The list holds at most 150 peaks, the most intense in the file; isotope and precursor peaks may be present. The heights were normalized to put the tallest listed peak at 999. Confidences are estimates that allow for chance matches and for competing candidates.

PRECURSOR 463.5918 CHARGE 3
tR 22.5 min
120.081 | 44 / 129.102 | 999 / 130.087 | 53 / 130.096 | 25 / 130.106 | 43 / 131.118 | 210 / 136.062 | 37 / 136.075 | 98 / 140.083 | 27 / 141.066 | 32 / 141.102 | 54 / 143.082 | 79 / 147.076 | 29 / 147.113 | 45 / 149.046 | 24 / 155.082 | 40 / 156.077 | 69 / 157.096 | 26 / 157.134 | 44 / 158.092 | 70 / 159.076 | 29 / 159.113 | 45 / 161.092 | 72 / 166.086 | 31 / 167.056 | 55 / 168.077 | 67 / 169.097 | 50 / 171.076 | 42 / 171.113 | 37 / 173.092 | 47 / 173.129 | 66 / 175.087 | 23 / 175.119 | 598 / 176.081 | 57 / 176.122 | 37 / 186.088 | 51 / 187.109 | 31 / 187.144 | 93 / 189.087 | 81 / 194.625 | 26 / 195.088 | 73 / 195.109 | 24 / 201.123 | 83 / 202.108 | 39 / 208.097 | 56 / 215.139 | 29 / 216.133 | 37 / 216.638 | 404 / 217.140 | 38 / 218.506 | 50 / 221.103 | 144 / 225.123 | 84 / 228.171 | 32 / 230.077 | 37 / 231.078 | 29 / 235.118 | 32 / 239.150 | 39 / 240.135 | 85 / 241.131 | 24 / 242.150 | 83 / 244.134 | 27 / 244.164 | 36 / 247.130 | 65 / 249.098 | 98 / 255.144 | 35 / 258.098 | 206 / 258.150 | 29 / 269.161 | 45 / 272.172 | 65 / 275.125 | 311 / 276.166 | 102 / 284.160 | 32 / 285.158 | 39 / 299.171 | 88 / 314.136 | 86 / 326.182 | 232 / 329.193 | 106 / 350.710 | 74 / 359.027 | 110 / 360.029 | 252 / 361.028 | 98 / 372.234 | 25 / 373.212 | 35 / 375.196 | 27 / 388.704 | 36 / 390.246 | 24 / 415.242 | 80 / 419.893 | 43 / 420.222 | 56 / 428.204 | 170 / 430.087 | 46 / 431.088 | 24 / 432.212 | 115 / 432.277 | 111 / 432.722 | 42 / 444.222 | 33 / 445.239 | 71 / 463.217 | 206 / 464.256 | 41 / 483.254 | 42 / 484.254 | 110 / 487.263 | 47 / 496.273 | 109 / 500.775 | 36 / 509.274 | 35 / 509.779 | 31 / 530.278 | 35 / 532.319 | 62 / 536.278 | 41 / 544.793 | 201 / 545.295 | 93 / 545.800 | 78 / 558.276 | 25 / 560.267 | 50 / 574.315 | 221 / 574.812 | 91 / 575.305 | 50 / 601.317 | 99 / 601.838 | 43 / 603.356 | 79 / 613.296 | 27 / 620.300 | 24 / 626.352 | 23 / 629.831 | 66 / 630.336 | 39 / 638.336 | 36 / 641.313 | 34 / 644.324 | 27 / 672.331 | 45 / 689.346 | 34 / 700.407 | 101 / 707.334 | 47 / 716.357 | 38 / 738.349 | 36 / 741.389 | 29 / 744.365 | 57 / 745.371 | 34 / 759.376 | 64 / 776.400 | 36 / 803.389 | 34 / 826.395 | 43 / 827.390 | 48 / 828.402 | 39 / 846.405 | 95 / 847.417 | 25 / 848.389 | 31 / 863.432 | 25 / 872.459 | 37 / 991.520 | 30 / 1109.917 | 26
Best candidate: IQGVKSSAADTRR (secure, 99%)
Chemical formula: C56H101N21O20 | Explained intensity: 25% | Backbone bonds with an ion: 9 of 12
Assigned peaks: y1-NH3 158.09, y1 175.12, y1 isotope 176.12, y3++ 216.64, y3++ isotope 217.14, b2-NH3 225.12, b2 242.15, int. QGV 285.16, b3 299.17, b7++ 350.71, y7++ 388.70, y3-NH3 415.24, y8++ 432.21, int. ADTR 444.22, y9-H2O++ 487.26, y9++ 496.27, y4-NH3 530.28, y11++ 574.32, y11++ isotope 574.81, y12-NH3++ 629.83, y12-NH3++ isotope 630.34, y12++ 638.34, y6-NH3 672.33, b7 700.41, y7-NH3 759.38, y7 776.40, y8-NH3 846.41, y8 863.43, y9 991.52

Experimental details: Proteins were subjected to digestion with trypsin. Instrument used: Q Exactive HF.